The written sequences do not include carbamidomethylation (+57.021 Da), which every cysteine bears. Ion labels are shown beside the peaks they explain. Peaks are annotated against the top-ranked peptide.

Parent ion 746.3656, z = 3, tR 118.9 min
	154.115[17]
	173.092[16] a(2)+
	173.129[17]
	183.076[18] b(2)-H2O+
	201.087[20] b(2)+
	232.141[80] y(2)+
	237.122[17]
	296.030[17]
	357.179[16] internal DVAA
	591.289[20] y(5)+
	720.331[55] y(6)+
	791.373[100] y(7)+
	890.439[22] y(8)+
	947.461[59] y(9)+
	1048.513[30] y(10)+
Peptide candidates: {"EAGFEVTDVAAVTGVAEMLDGR": "90%"}
Mods: none; Chemical formula: C95H153N25O35S; Intensity explained: 87%; Stretches of unproven order: E1-A2, G3-V12, M18-D20, G21-R22

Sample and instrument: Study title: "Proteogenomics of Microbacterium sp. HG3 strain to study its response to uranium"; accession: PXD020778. Species: Microbacterium sp. The sample: strain: HG3. Proteins were digested with trypsin. These spectra were measured on Q Exactive HF.